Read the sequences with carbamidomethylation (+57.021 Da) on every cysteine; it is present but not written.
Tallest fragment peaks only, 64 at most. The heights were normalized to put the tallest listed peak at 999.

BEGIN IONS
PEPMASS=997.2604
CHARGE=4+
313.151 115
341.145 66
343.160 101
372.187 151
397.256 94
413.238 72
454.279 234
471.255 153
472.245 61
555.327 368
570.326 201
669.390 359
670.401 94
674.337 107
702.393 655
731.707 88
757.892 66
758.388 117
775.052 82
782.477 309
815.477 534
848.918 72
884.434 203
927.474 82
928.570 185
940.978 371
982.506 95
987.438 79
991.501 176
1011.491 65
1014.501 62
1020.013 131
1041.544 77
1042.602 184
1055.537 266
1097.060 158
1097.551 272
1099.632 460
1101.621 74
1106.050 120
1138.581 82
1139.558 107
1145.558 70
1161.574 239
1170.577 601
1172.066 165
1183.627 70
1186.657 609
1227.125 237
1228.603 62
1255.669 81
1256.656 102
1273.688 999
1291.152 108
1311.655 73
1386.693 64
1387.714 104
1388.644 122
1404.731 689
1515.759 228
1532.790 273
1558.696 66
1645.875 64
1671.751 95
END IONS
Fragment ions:
ion	m/z
y3	397.256
y4	454.279
y5	555.327
y6	702.393
y7	815.477
y8	928.570
y9	1042.602
y10	1099.632
y11	1186.657
y12	1273.688
y13	1404.731
y14	1532.790
y15	1645.875
b3	372.187
b4	471.255
b5	570.326
b6	669.390
b7	782.477
b11	1183.627
b16^2	848.918
b17^2	884.434
b18^2	940.978
b19^2	991.501
b20^2	1020.013
b21^2	1055.537
b22^2	1106.050
b23^2	1170.577
b24^2	1227.125
b25^2	1291.152
y12-18	1255.669
y12-17	1256.656
y13-17	1387.714
y14-17	1515.759
y14-18^2	757.892
y14-17^2	758.388
b19-18^2	982.506
b20-17^2	1011.491
b22-18^2	1097.060
b22-17^2	1097.551
b23-18^2	1161.574
int. QDV	343.160
int. DVVV	413.238
First choice: KQDVVVLGSQEGAM[+15.9949]HTALTGATEIQMSSGNLLFTGHLK with an M+1 precursor
Estimated confidence: 30%
Could also be: KQDVVVLGSQEGAM[+15.9949]HTALTGATEIQMSSGNILFTGHLK with an M+1 precursor (30%); KQDVVVIGSQEGAM[+15.9949]HTALTGATEIQMSSGNLLFTGHLK with an M+1 precursor (30%); KQDVVVLGSQEGAMH[+15.9949]TALTGATEIQMSSGNLLFTGHLK with an M+1 precursor (10%)
Precursor neutral mass: 3985.012 Da (M+1 peak)

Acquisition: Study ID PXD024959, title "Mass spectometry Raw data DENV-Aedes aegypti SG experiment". Species in the dataset: Aedes aegypti and Dengue virus. Proteins were subjected to digestion with trypsin.